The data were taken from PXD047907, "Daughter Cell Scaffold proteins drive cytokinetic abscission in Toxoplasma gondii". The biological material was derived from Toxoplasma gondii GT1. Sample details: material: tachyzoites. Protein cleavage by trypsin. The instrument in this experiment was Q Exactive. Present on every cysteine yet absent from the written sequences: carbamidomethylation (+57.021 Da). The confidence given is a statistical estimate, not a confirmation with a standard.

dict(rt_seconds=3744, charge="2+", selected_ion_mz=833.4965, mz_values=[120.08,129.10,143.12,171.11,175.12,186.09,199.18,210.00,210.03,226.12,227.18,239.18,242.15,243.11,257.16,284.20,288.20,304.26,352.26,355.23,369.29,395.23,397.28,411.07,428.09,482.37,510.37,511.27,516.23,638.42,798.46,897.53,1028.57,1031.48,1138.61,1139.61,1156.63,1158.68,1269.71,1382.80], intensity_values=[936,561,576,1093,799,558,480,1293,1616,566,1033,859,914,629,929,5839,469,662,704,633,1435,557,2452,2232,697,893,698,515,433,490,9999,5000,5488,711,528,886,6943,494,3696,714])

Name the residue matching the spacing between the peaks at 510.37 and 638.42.
Spacing 128.05 -> glutamine (Q), residue mass 128.06.

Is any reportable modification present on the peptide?
None to report.

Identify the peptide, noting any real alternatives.
GLLLLQMVPWQVLR (confidence 0.99)

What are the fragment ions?
798.46: y6
1156.63: y9
284.20: b3
1028.57: y8
897.53: y7
1269.71: y10
397.28: b4
369.29: a4
171.11: b2
227.18: int(LL)
242.15: int(LQ)
482.37: a5
1139.61: y9-17
175.12: y1
1382.80: y11
510.37: b5
355.23: int(LLQ)
143.12: a2
511.27: int(VPWQ)
638.42: b6
199.18: int(LL-28)
288.20: y2

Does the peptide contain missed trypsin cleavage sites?
Zero missed sites.